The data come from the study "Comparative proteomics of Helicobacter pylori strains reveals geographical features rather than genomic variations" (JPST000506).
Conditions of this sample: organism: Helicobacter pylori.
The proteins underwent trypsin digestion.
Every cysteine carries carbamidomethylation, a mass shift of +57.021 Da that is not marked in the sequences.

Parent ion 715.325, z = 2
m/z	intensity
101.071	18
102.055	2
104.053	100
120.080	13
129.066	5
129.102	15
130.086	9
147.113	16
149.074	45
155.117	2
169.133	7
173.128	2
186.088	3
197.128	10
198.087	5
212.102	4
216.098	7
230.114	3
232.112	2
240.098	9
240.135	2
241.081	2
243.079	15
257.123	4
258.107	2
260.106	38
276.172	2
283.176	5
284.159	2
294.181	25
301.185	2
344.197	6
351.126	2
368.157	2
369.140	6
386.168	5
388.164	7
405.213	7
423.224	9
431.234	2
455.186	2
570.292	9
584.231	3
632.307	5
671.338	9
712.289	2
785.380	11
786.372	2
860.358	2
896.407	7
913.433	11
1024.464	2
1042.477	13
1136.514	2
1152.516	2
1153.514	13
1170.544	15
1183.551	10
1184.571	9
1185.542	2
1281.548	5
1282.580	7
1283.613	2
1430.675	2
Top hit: MQQEQNTFEFK
Match probability: 99%
Matched intensity: 72%
Order taken from the database: M1-Q2
Peak identities: [(101.07, "Imm-Q"), (102.06, "Imm-E"), (104.05, "Imm-M"), (120.08, "Imm-F"), (129.10, "y1-H2O"), (130.09, "y1-NH3"), (147.11, "y1"), (198.09, "int(NT-H2O)"), (216.10, "int(NT)"), (230.11, "int(QE-CO)"), (232.11, "a2"), (240.10, "int(QE-H2O)"), (243.08, "b2-NH3"), (257.12, "int(QQ)"), (258.11, "int(QE)"), (260.11, "b2"), (276.17, "y2-H2O"), (294.18, "y2"), (368.16, "int(QQE-H2O)"), (386.17, "int(QQE)"), (388.16, "b3"), (405.21, "y3-H2O"), (423.22, "y3"), (570.29, "y4"), (671.34, "y5"), (785.38, "y6"), (860.36, "b7"), (896.41, "y7-NH3"), (913.43, "y7"), (1024.46, "y8-H2O"), (1042.48, "y8"), (1153.51, "y9-NH3"), (1170.54, "y9")]